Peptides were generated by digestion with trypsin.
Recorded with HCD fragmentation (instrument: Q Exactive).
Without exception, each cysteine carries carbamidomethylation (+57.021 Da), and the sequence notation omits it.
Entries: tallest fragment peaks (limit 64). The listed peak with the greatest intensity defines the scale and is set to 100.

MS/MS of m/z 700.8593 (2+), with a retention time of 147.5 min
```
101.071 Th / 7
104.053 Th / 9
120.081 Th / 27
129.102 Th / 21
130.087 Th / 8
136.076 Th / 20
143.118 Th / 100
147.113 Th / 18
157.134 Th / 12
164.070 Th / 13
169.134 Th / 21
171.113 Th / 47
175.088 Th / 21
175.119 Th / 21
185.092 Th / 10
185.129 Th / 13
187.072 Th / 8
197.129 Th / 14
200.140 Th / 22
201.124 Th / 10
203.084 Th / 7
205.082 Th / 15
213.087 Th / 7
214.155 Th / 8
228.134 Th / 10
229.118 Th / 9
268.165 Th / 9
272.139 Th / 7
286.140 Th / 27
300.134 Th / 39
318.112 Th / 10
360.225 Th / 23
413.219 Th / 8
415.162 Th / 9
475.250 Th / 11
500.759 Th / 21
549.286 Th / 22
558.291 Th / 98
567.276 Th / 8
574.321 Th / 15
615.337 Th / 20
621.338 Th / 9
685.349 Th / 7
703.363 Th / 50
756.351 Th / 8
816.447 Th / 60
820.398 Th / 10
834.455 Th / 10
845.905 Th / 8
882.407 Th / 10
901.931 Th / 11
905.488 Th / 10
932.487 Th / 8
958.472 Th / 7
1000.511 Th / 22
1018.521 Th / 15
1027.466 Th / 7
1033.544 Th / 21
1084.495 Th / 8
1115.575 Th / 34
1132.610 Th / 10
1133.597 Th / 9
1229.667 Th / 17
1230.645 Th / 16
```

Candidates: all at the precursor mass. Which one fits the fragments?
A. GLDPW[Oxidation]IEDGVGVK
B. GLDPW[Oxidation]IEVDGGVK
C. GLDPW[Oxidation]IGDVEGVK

Answer: B
Matching the b and y ions to the spectrum gives 9 for A, 11 for B and 8 for C.

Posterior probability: 0.90
Annotated peaks: 129.102 is y1-H2O, 130.087 is y1-NH3, 143.118 is a2, 147.113 is y1, 171.113 is b2, 185.092 is internal-DP-CO, 201.124 is internal-LD-CO, 213.087 is internal-DP, 229.118 is internal-LD, 272.139 is internal-PW[Oxidation]-CO, 286.140 is b3, 300.134 is internal-PW[Oxidation], 360.225 is y4, 413.219 is internal-PW[Oxidation]I, 415.162 is internal-DPW[Oxidation], 475.250 is y5, 500.759 is y9-H2O^2+, 549.286 is y10-H2O^2+, 558.291 is y10^2+, 574.321 is y6, 685.349 is y7-H2O, 703.363 is y7, 816.447 is y8, 1000.511 is y9-H2O, 1018.521 is y9, 1115.575 is y10